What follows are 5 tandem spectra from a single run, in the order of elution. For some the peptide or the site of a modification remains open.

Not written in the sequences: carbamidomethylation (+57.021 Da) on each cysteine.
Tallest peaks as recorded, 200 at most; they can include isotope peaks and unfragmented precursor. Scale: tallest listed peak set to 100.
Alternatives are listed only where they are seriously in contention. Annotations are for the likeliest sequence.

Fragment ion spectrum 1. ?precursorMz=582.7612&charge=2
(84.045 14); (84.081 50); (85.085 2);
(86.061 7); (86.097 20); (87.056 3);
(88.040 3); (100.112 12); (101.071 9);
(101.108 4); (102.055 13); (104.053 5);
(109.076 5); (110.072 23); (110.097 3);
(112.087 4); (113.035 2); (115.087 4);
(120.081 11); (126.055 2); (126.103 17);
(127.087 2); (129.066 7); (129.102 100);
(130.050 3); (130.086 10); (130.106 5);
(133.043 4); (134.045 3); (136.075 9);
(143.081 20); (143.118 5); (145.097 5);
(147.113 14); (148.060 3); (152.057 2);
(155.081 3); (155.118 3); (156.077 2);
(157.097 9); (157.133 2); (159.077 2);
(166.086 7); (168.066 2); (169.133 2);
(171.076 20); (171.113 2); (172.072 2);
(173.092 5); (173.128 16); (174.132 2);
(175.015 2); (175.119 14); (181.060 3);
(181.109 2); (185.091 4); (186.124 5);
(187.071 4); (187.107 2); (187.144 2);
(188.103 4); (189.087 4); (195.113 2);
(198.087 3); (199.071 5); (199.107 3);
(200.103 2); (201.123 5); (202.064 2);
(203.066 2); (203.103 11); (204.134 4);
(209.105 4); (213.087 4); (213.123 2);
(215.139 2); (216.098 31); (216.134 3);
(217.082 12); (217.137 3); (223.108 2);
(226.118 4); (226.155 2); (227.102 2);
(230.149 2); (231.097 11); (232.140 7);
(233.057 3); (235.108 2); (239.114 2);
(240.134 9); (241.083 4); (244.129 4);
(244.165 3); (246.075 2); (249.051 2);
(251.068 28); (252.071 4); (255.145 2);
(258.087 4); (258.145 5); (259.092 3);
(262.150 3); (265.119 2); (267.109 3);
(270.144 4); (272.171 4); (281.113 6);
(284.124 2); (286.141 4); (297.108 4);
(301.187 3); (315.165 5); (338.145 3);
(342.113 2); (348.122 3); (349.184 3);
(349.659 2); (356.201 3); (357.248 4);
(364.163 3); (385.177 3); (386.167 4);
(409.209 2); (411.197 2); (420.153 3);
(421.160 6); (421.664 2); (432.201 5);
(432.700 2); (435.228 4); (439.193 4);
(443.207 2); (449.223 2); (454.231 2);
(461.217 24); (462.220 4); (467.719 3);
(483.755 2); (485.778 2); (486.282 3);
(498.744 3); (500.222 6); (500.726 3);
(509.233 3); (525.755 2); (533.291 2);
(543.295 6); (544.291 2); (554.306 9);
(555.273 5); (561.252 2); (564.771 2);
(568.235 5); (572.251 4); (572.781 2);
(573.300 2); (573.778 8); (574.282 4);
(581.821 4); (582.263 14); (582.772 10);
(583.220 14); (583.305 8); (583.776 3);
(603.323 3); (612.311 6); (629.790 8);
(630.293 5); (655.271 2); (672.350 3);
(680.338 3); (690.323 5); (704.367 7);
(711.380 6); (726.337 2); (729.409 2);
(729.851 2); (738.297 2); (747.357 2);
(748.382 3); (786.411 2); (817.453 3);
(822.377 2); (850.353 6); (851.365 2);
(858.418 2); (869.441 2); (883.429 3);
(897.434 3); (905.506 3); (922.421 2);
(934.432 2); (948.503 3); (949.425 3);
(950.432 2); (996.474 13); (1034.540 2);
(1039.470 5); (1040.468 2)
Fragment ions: 147.11 y1; 204.13 y2; 364.16 y3; 461.22 y4; 690.32 y6; 850.35 y7; 949.43 y8; 216.10 b2; 315.17 b3; 129.10 y1-H2O; 130.09 y1-NH3; 186.12 y2-H2O; 187.11 y2-NH3; 443.21 y4-H2O; 572.25 y5-NH3; 198.09 b2-H2O; 199.07 b2-NH3; 188.10 a2; 84.05 imm(Q-NH3); 84.08 imm(K-NH3); 87.06 imm(N); 101.07 imm(Q); 101.11 imm(K); 133.04 imm(C(cam)); 85.09 imm(K-NH3) 13C; 130.11 y1-H2O 13C; 462.22 y4 13C; 950.43 y8 13C
Candidate sequences:
1) TNVCTQPCGK | high, 90%
Modifications: only the fixed ones | Precursor mass error: +1.3 ppm | Explained intensity: 29% | Observed mass: 1163.508 Da

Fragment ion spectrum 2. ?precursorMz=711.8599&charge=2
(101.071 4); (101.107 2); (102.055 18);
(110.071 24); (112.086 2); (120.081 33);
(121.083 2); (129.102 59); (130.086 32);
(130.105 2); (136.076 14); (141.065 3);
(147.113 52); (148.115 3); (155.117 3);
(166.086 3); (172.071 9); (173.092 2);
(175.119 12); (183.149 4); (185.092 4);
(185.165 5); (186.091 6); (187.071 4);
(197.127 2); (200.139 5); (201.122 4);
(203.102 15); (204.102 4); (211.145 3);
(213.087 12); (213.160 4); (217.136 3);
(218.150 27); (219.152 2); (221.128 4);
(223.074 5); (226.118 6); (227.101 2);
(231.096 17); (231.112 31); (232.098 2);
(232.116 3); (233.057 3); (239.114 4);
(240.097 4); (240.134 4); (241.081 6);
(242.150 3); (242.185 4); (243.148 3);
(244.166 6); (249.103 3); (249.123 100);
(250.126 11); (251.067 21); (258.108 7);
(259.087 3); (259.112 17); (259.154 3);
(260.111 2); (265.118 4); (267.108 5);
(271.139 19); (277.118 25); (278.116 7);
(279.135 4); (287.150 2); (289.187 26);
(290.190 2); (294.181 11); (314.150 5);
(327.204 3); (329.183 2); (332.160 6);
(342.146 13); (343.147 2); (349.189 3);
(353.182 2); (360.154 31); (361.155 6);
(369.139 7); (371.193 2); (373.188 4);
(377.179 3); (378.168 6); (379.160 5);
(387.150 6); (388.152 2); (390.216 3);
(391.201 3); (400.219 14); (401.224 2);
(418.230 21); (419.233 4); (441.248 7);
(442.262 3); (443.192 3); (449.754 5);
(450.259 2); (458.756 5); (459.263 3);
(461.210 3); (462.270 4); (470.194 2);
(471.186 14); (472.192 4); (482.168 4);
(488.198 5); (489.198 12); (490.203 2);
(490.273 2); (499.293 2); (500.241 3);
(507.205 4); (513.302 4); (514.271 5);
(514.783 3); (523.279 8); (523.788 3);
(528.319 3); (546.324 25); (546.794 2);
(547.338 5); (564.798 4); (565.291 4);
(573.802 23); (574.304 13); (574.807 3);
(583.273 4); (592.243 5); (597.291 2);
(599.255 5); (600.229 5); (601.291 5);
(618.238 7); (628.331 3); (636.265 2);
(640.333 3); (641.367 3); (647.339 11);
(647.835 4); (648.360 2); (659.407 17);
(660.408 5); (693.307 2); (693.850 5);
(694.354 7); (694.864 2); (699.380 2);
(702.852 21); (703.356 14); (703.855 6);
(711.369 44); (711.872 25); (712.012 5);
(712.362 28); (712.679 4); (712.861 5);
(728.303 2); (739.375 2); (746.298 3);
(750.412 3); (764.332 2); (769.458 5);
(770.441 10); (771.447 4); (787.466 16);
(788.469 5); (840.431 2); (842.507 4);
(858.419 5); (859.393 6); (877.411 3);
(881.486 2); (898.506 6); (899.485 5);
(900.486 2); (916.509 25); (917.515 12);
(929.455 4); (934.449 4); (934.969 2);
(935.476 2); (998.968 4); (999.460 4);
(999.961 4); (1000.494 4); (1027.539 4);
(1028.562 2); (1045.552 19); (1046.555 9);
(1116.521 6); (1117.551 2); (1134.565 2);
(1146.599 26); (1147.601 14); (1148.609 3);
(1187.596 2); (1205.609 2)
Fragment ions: 147.11 y1; 218.15 y2; 289.19 y3; 418.23 y4; 546.32 y5; 659.41 y6; 787.47 y7; 916.51 y8; 458.76 y8^2; 1045.55 y9; 523.28 y9^2; 1146.60 y10; 573.80 y10^2; 647.34 y11^2; 277.12 b2; 378.17 b3; 507.21 b4; 129.10 y1-H2O; 130.09 y1-NH3; 200.14 y2-H2O; 201.12 y2-NH3; 400.22 y4-H2O; 528.32 y5-H2O; 769.46 y7-H2O; 770.44 y7-NH3; 898.51 y8-H2O; 899.49 y8-NH3; 449.75 y8-H2O^2; 1027.54 y9-H2O; 514.27 y9-H2O^2; 564.80 y10-H2O^2; 565.29 y10-NH3^2; 360.15 b3-H2O; 489.20 b4-H2O; 618.24 b5-H2O; 746.30 b6-H2O; 1116.52 b9-H2O; 102.06 a1; 249.12 a2; 702.85 prec-H2O^2; 203.10 internal TE-CO; 213.09 internal TE-H2O; 231.10 internal TE; 240.10 internal EQ-H2O; 242.15 internal QL; 242.19 internal LK; 258.11 internal EQ; 329.18 internal KEA; 353.18 internal EQL-H2O; 369.14 internal EEQ-H2O; 371.19 internal EQL; 387.15 internal EEQ; 442.26 internal LKEA; 488.20 internal TEEQ; 101.07 imm(Q); 101.11 imm(K); 120.08 imm(F); 121.08 imm(F) 13C; 130.11 y1-H2O 13C; 148.12 y1 13C; 219.15 y2 13C; 232.10 internal TE 13C; 250.13 a2 13C; 290.19 y3 13C; 361.16 b3-H2O 13C; 388.15 internal EEQ 13C; 401.22 y4-H2O 13C; 419.23 y4 13C; 450.26 y8-H2O^2 13C; 459.26 y8^2 13C; 490.20 b4-H2O 13C; 574.30 y10^2 13C; 574.81 y10^2 13C2; 647.84 y11^2 13C; 660.41 y6 13C; 703.36 prec-H2O^2 13C; 703.86 prec-H2O^2 13C2; 771.45 y7-NH3 13C; 788.47 y7 13C; 900.49 y8-NH3 13C; 917.52 y8 13C; 1046.56 y9 13C; 1147.60 y10 13C; 1148.61 y10 13C2
Candidate sequences:
1) Q[Deamidated]FTEEQLKEAAK | very high, 99%
Modifications: deamidation on Q1 | Precursor mass error: +1.0 ppm | Explained intensity: 60% | Observed mass: 1421.705 Da

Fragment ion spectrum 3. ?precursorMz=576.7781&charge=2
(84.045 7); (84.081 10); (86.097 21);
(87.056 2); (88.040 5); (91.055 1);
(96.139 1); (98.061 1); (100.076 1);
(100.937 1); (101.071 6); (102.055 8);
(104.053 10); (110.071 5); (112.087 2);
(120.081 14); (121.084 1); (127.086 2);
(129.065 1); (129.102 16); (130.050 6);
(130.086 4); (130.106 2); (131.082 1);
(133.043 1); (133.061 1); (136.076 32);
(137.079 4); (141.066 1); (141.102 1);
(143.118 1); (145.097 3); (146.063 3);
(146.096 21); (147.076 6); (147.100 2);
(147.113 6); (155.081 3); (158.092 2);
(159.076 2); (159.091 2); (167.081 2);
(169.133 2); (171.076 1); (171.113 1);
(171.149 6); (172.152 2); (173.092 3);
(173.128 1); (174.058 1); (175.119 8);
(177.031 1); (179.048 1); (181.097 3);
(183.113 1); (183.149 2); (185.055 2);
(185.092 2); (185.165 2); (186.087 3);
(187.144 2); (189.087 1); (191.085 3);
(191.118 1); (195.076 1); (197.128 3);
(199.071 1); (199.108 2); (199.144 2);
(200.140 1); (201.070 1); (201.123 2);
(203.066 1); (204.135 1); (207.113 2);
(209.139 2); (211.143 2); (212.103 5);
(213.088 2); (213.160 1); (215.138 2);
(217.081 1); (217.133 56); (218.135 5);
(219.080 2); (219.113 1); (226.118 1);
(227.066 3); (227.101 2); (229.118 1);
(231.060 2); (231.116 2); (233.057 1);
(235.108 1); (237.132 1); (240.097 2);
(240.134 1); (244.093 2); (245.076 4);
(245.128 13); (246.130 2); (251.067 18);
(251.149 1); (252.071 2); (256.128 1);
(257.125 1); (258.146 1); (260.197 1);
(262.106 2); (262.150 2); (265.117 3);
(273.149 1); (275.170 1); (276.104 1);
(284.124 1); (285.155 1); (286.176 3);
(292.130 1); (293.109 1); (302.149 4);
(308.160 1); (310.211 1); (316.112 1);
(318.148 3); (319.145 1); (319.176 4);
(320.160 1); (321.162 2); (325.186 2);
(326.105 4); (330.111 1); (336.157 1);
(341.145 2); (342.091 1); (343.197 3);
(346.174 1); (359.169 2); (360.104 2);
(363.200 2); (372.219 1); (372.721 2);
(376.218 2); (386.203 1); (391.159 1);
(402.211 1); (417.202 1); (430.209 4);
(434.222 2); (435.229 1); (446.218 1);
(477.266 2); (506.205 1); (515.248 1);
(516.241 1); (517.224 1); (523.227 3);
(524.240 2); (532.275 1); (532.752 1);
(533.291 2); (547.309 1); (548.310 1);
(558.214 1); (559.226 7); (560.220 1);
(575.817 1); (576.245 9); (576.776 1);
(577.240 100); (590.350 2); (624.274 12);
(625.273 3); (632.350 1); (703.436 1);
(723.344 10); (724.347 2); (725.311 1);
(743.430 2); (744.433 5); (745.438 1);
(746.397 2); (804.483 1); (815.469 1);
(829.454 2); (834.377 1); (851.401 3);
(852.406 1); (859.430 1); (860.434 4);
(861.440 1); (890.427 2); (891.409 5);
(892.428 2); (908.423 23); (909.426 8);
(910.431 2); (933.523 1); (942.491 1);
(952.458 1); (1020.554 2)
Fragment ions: 175.12 y1; 262.15 y2; 363.20 y3; 523.23 y4; 624.27 y5; 723.34 y6; 851.40 y7; 908.42 y8; 98.06 b1; 245.13 b2; 302.15 b3; 430.21 b4; 891.41 b8; 158.09 y1-NH3; 346.17 y3-NH3; 506.21 y4-NH3; 834.38 y7-NH3; 417.20 y7-H2O^2; 217.13 a2; 402.21 a4; 576.78 prec^2; 285.16 internal GQV; 386.20 internal GQVT; 84.05 imm(Q-NH3); 101.07 imm(Q); 112.09 imm(R-NH3); 120.08 imm(F); 133.04 imm(C(cam)); 121.08 imm(F) 13C; 218.14 a2 13C; 246.13 b2 13C; 625.27 y5 13C; 724.35 y6 13C; 852.41 y7 13C; 909.43 y8 13C; 910.43 y8 13C2
Candidate sequences:
1) [Delta:H(2)C(2)]-AFGQVTCTSR | moderate, 80%
Observed mass: 1151.542 Da

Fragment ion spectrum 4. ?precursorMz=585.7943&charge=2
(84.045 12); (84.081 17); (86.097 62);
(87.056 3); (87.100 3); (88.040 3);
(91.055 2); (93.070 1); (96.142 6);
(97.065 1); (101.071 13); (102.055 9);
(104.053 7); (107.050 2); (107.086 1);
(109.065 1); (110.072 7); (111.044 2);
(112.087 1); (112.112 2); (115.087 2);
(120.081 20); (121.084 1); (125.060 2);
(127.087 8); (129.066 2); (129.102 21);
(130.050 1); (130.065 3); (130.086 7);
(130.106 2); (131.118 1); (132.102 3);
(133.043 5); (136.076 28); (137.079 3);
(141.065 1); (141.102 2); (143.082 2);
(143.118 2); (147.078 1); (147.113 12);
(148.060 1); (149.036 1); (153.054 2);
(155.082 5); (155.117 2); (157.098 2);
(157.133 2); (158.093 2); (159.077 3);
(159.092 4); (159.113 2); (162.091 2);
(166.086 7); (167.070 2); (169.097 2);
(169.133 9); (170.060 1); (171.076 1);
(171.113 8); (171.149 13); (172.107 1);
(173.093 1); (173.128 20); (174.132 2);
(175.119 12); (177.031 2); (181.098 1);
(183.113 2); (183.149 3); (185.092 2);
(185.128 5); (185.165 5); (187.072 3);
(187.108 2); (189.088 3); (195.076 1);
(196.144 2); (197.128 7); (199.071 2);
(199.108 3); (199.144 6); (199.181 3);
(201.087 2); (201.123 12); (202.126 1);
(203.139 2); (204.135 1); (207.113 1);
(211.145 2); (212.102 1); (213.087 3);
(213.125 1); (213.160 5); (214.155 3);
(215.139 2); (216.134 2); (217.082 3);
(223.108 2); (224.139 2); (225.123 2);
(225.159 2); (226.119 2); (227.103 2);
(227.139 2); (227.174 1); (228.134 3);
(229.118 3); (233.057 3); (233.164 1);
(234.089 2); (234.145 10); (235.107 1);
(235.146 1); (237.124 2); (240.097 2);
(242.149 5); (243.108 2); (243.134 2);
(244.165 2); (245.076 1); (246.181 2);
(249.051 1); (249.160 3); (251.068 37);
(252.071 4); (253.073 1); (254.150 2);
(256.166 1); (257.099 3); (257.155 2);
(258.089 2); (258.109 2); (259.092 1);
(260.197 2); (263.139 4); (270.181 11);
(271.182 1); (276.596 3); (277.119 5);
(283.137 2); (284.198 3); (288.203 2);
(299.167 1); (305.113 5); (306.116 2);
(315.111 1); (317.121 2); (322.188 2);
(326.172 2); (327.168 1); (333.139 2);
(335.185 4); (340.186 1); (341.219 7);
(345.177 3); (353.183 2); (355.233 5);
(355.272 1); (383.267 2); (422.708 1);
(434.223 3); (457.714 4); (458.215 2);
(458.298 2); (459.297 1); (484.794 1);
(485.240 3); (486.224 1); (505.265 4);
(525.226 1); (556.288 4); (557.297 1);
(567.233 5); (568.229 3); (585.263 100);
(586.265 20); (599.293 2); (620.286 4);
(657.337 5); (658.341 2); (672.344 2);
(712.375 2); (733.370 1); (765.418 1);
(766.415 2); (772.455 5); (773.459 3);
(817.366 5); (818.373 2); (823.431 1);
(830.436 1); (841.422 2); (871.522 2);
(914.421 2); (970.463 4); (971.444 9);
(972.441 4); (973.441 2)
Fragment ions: 175.12 y1; 322.19 y2; 556.29 y4; 657.34 y5; 817.37 y6; 914.42 y7; 457.71 y7^2; 971.44 y8; 486.22 y8^2; 199.14 b2; 256.17 b3; 158.09 y1-NH3; 171.15 a2; 112.09 imm(R-NH3); 120.08 imm(F); 133.04 imm(C(cam)); 136.08 imm(Y); 121.08 imm(F) 13C; 137.08 imm(Y) 13C; 458.22 y7^2 13C; 658.34 y5 13C; 818.37 y6 13C; 972.44 y8 13C; 973.44 y8 13C2
Candidate sequences:
1) VVGPCTAYFR via the M+1 peak | high, 95%
Modifications: only the fixed ones | Explained intensity: 15% | Observed mass: 1169.574 Da (M+1 peak)

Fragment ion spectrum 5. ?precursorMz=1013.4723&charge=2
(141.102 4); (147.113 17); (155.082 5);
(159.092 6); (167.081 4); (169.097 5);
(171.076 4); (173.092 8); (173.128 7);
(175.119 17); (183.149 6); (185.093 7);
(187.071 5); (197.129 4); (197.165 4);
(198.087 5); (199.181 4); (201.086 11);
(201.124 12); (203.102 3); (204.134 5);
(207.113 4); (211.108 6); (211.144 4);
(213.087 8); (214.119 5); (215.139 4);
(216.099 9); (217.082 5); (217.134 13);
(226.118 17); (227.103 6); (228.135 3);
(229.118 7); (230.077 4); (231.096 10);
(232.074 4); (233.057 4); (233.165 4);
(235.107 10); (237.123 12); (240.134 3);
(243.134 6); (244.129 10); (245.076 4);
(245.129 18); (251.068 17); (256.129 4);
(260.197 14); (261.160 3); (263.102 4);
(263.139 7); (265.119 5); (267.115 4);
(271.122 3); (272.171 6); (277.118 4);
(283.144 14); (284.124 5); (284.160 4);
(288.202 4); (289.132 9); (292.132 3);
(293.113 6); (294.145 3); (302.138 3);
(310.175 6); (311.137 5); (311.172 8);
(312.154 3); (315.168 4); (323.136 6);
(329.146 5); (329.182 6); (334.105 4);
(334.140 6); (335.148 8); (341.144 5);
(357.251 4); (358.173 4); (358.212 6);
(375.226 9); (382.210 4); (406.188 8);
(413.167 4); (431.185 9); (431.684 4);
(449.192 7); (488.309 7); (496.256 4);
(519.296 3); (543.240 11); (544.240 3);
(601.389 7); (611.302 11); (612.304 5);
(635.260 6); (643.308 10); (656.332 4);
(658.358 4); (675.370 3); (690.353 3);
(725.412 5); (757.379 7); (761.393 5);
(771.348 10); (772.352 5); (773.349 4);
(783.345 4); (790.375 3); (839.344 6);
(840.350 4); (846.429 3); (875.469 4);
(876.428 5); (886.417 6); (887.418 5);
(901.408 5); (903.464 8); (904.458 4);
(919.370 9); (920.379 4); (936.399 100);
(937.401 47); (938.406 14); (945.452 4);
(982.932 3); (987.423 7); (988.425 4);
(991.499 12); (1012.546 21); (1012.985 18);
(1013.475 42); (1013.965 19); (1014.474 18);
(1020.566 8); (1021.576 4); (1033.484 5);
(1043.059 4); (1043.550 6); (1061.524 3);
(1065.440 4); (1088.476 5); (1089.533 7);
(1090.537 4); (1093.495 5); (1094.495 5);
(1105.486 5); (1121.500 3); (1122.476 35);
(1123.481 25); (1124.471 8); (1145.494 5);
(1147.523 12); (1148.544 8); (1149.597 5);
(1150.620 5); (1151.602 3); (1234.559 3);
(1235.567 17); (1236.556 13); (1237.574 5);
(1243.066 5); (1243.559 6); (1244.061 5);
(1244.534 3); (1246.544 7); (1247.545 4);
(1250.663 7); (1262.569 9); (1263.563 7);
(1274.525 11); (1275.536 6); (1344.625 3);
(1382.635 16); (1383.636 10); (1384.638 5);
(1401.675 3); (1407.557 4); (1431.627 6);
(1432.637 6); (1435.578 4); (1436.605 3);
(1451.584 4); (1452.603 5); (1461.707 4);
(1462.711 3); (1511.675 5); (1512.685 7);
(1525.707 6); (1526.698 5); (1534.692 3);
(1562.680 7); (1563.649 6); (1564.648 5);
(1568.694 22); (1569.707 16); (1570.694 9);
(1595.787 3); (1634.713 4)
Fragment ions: 175.12 y1; 335.15 y2; 449.19 y3; 635.26 y5; 839.34 y7; 936.40 y8; 1122.48 y9; 1235.57 y10; 1382.64 y11; 229.12 b2; 643.31 b6; 790.38 b7; 903.46 b8; 1089.53 b9; 919.37 y8-NH3; 211.11 b2-H2O; 886.42 b8-NH3; 201.12 a2; 334.14 internal FGE; 159.09 imm(W); 840.35 y7 13C; 887.42 b8-NH3 13C; 920.38 y8-NH3 13C; 937.40 y8 13C; 938.41 y8 13C2; 1090.54 b9 13C; 1123.48 y9 13C; 1383.64 y11 13C; 1384.64 y11 13C2
Candidate sequences:
1) LDDNGKFLWPGFGENCR via the M+1 peak | very high, 99%
Modifications: only the fixed ones | Explained intensity: 27% | Observed mass: 2024.930 Da (M+1 peak)

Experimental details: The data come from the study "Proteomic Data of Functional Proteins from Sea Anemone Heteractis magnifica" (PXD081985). Tissue lysed in urea buffer with protease inhibitors, 10 kDa ultrafiltration, TCEP reduction, iodoacetamide alkylation, acetone precipitation, trypsin digestion, C18 desalting; Easy-nanoLC 1200 with Q Exactive Plus, positive mode, HCD data-dependent acquisition. Experimental condition: organism: Heteractis magnifica; material: tentacle tissue. For digestion, trypsin was used. MS2 fragmentation method: HCD.